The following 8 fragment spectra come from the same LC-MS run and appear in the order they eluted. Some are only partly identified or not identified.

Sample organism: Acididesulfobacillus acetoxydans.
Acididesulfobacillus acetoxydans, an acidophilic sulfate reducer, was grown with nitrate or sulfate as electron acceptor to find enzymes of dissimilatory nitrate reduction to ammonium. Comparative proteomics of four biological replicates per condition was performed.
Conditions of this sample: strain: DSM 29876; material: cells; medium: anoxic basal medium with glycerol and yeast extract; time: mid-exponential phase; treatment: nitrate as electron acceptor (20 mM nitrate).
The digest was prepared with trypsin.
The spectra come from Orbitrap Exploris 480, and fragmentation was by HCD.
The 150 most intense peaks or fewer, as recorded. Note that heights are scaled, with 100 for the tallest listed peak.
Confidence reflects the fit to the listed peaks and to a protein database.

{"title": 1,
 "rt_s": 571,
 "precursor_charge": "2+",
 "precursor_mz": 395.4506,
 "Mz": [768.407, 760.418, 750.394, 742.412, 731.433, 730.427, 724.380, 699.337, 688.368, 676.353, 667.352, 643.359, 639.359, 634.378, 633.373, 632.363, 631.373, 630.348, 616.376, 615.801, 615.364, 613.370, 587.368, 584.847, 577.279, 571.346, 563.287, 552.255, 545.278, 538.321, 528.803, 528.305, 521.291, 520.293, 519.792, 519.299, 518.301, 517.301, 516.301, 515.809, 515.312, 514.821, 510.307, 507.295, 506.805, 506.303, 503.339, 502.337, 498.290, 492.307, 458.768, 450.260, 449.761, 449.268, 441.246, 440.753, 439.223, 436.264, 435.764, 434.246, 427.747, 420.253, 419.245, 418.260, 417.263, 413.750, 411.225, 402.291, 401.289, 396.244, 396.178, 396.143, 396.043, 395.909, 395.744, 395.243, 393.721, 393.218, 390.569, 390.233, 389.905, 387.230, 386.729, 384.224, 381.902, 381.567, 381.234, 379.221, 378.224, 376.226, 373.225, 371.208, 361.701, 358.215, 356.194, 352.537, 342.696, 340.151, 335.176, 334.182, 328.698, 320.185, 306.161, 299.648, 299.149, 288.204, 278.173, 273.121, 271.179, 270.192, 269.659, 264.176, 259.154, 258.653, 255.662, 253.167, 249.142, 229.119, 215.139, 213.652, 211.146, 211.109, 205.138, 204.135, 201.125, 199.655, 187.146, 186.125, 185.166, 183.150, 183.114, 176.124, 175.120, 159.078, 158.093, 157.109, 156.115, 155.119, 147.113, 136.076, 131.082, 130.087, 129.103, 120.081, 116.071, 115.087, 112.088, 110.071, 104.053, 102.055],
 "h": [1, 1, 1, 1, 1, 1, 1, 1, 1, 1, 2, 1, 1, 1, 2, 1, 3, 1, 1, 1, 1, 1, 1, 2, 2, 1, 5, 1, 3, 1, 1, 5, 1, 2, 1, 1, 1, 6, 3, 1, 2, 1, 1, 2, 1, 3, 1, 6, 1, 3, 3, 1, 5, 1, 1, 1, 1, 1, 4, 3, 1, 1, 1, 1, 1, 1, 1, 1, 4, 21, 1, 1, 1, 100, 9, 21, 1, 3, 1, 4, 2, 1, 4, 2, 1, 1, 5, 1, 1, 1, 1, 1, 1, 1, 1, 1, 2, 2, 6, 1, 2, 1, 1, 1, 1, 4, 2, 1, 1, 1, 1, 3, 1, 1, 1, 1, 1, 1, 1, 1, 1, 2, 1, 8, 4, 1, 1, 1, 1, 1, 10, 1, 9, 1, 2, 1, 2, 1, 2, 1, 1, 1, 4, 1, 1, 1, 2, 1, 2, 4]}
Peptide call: no confident match

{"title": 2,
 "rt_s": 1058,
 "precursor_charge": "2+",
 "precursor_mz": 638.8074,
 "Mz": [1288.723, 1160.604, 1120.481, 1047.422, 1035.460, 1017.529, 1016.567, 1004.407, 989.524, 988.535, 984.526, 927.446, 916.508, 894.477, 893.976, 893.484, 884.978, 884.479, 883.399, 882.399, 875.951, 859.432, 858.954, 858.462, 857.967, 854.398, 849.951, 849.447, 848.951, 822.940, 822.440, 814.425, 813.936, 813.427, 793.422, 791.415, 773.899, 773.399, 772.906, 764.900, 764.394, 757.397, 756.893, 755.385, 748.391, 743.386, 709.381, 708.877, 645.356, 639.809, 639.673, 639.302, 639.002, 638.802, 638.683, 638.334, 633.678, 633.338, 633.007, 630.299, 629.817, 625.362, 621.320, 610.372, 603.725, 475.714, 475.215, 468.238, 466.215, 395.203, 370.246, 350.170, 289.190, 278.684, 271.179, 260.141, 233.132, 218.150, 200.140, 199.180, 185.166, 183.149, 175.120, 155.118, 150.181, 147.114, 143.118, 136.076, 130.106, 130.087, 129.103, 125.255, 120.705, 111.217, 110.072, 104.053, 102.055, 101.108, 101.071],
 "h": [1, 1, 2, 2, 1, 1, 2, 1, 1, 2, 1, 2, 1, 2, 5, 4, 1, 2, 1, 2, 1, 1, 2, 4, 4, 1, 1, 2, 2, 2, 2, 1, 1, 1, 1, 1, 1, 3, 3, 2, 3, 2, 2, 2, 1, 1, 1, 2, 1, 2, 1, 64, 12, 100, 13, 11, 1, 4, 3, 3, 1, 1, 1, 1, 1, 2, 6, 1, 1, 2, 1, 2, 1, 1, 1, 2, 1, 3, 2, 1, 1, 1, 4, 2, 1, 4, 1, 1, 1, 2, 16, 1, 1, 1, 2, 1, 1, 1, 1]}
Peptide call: unidentified

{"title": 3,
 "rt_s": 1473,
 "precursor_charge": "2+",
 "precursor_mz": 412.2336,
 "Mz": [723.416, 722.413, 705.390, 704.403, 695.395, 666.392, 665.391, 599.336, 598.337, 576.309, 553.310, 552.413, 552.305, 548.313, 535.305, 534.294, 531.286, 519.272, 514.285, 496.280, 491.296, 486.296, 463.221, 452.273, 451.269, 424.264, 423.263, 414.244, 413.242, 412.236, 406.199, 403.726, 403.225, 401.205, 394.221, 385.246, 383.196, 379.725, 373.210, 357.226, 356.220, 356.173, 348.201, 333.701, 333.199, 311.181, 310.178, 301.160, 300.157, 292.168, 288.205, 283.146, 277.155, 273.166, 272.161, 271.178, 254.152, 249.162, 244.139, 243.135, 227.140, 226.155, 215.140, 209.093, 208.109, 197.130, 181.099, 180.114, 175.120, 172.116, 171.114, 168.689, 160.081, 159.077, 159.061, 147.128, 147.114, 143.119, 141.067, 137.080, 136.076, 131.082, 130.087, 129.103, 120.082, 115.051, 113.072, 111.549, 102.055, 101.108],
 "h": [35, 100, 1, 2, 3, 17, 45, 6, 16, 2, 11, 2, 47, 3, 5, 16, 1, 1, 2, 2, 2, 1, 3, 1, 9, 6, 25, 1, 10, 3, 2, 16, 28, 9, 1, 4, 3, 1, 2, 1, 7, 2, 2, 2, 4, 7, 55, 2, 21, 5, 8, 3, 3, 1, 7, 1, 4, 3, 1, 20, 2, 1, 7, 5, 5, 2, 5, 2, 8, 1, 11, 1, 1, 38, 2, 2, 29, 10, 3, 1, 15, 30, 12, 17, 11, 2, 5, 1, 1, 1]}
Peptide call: TVALYEK
Estimated confidence: 55%
Other candidates: -
Identified fragments: 101.108 = imm K, 102.055 = imm E, 129.103 = y1-H2O, 130.087 = y1-NH3, 136.076 = imm Y, 137.080 = imm Y M+1, 147.114 = y1, 254.152 = b3-H2O, 272.161 = b3, 273.166 = b3 M+1, 385.246 = b4, 403.225 = prec-H2O^2+, 403.726 = prec-H2O^2+ M+1, 406.199 = int. LYE, 412.236 = prec^2+, 534.294 = y4-H2O, 548.313 = b5, 552.305 = y4, 553.310 = y4 M+1, 704.403 = y6-H2O, 705.390 = y6-NH3, 722.413 = y6, 723.416 = y6 M+1

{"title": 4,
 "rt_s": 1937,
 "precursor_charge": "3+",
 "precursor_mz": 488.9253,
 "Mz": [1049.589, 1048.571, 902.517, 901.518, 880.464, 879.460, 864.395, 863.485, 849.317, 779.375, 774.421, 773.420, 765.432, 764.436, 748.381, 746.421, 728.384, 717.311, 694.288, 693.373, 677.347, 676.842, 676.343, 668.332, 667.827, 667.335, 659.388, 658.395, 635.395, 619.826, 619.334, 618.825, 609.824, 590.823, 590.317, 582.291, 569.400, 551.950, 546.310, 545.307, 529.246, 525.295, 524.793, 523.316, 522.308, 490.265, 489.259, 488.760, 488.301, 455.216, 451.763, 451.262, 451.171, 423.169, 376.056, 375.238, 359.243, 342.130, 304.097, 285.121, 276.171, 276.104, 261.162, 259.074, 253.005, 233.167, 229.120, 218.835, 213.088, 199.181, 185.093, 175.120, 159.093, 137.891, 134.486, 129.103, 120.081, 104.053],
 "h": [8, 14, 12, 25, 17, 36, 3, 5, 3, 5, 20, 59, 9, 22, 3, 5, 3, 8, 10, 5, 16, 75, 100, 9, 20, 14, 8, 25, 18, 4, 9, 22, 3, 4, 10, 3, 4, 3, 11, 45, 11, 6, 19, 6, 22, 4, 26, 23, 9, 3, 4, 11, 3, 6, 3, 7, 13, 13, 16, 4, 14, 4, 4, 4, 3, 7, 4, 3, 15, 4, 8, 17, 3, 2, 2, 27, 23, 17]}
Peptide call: unassigned

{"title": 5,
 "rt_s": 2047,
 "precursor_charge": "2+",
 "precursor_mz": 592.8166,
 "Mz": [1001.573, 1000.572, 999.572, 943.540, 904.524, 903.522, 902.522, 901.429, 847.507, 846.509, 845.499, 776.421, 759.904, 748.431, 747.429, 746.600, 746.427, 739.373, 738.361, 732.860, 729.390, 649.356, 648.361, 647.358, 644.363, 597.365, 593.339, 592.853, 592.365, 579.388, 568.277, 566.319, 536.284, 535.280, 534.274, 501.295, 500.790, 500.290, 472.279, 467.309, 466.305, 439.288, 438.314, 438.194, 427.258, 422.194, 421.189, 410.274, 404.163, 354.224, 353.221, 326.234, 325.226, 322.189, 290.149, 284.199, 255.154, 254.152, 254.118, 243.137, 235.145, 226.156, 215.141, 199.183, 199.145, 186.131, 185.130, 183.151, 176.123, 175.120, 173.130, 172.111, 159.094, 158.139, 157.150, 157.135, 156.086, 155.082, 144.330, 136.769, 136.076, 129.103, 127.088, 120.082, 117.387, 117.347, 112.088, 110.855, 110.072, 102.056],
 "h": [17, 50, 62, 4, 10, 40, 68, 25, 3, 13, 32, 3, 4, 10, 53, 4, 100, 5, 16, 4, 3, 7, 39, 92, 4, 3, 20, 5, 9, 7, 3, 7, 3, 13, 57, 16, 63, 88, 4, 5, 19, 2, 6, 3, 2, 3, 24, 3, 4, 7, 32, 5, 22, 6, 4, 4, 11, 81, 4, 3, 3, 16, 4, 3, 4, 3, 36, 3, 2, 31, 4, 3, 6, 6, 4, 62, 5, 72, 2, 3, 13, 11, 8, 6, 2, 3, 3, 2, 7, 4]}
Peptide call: ALVYGDLFMR
Estimated confidence: 55%
Other candidates: -
Identified fragments: 112.088 = imm R-NH3, 120.082 = imm F, 136.076 = imm Y, 157.135 = a2, 158.139 = a2 M+1, 175.120 = y1, 176.123 = y1 M+1, 185.130 = b2, 186.131 = b2 M+1, 284.199 = b3, 566.319 = y4, 738.361 = y6, 901.429 = y7
Probable second peptide in the scan: ALPGVVLIMDR/2 at m/z 592.35, with 290.149 = y2, 421.189 = y3, 534.274 = y4, 647.358 = y5, 746.427 = y6, 845.499 = y7, 902.522 = y8, 999.572 = y9

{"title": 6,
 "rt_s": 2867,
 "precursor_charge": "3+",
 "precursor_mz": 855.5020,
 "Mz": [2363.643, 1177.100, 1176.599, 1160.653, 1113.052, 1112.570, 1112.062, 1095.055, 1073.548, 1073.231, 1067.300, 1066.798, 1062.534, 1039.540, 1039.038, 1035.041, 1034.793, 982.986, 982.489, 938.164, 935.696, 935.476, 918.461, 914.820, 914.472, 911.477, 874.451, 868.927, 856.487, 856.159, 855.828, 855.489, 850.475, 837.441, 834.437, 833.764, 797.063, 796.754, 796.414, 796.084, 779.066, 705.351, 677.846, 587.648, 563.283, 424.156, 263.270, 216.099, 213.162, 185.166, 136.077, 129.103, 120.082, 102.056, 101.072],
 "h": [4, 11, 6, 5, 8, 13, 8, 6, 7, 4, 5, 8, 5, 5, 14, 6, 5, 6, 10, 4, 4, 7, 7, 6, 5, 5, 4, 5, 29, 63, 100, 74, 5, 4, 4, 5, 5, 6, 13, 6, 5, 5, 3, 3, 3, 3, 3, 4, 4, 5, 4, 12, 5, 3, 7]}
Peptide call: unassigned

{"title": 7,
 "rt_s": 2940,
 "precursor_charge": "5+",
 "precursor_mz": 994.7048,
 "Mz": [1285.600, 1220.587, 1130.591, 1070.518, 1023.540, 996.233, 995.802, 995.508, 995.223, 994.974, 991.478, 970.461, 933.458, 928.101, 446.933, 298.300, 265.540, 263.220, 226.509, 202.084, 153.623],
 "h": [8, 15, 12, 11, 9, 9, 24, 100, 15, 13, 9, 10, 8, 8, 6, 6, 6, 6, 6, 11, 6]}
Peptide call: no confident match

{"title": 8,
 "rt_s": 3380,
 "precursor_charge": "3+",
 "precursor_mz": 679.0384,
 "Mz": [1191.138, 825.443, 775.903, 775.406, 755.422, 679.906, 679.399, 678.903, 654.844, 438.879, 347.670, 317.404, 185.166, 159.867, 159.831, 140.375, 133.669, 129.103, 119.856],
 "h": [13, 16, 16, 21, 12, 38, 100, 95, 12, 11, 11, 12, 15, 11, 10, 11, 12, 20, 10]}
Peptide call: unidentified